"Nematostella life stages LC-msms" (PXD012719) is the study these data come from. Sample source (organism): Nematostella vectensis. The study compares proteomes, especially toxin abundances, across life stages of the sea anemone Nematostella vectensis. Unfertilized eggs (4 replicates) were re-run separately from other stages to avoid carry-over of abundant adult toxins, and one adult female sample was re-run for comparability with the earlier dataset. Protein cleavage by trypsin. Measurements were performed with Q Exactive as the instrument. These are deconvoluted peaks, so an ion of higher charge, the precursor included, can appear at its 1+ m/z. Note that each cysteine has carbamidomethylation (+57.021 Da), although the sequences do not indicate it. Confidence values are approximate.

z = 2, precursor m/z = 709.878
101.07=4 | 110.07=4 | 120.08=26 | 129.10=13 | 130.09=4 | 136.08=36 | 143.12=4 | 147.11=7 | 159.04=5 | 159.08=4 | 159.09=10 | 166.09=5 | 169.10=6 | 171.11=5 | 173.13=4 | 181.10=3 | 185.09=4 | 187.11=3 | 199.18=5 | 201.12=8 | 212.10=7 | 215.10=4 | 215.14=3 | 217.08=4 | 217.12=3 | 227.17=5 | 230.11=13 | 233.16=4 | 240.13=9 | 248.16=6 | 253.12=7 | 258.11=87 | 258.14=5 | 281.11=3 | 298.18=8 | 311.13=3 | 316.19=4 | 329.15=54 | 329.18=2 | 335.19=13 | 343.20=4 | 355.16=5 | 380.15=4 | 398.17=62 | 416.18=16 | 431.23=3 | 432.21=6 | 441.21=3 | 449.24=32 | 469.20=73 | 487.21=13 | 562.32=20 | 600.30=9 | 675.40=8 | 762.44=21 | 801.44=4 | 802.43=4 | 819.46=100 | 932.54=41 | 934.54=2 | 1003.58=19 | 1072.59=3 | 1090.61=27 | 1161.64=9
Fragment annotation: y1 +K (147.11); y2 +T (248.16); y3 +S (335.19); y4 +N (449.24); y5 +I (562.32); y6 +L (675.40); y7 +S (762.44); y8 +G (819.46); y9 +L (932.54); y10 +A (1003.58); y11 +S (1090.61); y12 +A (1161.64); b1 +[Carbamyl]-D (159.04); b2 +V (258.11); b3 +A (329.15); b4 +S (416.18); b5 +A (487.21); b6 +L (600.30); y1-H2O (129.10); y1-NH3 (130.09); y4-H2O (431.23); y4-NH3 (432.21); y8-H2O (801.44); y8-NH3 (802.43); b3-H2O (311.13); b4-H2O (398.17); b5-H2O (469.20); a2 (230.11); int VA-CO (143.12); int AS (159.08); int VA (171.11); int SL-CO (173.13); int LI-CO (199.18); int SL (201.12); int LI (227.17); int VAS-H2O (240.13); int VAS (258.14); int VASA (329.18); int ASAL (343.20)
Putative peptide: [Carbamyl]-DVASALGSLINSTK (90%)
Formula: C59H103N17O23
Calculated mass: 1417.7413 Da
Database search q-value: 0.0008
Source protein: Talin (NEMVEDRAFT_v1g159935, A7RL15)
Measured neutral mass: 1417.741 Da
Stretches of unproven order: none